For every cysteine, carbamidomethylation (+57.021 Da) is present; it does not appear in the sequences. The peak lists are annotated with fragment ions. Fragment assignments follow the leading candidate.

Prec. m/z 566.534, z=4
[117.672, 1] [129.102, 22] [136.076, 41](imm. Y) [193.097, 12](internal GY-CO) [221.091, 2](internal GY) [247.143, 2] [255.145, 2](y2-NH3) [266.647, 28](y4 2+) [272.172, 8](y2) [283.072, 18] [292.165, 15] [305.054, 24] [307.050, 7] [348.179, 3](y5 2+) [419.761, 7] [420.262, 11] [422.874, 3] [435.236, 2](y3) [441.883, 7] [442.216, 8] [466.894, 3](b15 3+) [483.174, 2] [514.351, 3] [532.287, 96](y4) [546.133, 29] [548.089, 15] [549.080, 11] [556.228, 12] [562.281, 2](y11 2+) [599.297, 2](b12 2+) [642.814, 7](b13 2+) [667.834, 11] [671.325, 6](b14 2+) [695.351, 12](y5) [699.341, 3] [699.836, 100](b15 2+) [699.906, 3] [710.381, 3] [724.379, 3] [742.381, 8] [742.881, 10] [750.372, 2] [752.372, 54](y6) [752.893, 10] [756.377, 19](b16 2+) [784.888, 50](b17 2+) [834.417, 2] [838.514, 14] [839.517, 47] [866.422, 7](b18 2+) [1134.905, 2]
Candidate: R(+28.03)GNM(+15.99)PQR(+28.03)GGGGGSGGIGYPYPR, outside chance, 35%

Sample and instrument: The digesting enzyme was trypsin. Tandem mass spectra were obtained on Orbitrap Fusion Lumos by means of HCD fragmentation.